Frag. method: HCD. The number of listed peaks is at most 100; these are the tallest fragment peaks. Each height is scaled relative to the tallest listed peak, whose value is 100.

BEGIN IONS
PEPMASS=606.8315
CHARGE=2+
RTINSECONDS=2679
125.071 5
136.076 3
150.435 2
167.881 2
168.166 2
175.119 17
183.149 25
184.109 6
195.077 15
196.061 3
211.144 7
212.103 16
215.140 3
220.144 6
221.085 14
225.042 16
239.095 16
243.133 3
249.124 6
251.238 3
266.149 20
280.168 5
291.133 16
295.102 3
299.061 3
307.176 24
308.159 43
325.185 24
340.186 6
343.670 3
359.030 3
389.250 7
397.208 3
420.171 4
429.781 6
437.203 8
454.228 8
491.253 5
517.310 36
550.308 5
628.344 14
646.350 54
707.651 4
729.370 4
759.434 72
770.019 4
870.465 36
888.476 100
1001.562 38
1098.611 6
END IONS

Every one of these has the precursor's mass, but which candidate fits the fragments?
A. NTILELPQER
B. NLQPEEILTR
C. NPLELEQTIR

C; NPLELEQTIR. Matched b and y ions: 2 for A, 3 for B and 11 for C.

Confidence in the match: 0.99
Marked peaks: 175.119 = y1, 183.149 = internal PL-CO, 184.109 = a2, 195.077 = b2-NH3, 211.144 = internal PL, 212.103 = b2, 215.140 = internal TI, 243.133 = internal LE, 307.176 = b3-H2O, 308.159 = b3-NH3, 325.185 = b3, 340.186 = internal PLE, 389.250 = y3, 437.203 = b4-NH3, 454.228 = b4, 517.310 = y4, 628.344 = y5-H2O, 646.350 = y5, 759.434 = y6, 870.465 = y7-H2O, 888.476 = y7, 1001.562 = y8, 1098.611 = y9